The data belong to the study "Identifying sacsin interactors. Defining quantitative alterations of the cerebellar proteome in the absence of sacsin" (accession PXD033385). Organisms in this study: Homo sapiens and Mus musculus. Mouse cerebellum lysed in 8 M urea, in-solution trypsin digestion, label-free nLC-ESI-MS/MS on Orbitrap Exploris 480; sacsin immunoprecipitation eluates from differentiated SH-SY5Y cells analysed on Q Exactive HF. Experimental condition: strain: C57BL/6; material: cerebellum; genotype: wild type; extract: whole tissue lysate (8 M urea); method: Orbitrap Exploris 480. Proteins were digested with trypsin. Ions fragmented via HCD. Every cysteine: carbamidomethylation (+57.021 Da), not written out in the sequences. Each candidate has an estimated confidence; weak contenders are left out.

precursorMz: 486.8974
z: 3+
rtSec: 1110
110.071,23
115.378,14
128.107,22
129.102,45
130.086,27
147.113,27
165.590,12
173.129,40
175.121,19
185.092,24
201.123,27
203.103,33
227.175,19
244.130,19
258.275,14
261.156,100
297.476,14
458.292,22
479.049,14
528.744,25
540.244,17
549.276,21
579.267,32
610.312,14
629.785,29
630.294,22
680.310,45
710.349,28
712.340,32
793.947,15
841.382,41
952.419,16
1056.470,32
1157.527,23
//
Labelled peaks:
| m/z | ion |
|---|---|
| 680.31 | y11++ |
| 129.10 | y1-H2O |
| 841.38 | y6 |
| 173.13 | a2 |
| 203.10 | int(TT) |
| 712.34 | y5 |
| 1056.47 | y8 |
| 579.27 | y9++ |
| 629.79 | y10++ |
| 147.11 | y1 |
| 201.12 | b2 |
| 130.09 | y1-NH3 |
| 528.74 | y8++ |
| 185.09 | int(TT-H2O) |
| 1157.53 | y9 |
| 549.28 | y4 |
| 952.42 | y7-NH3 |
Likeliest peptide: VTTTSQEYDRMK (prob. 90%)
PTMs: none; Cleavages seen: 8 of 11; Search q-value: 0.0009; Protein match: Cyclin-G-associated kinase (Gak, Q99KY4); Observed mass: 1457.670 Da; Order not fixed by the main ion series: S5-Q6, D9-M11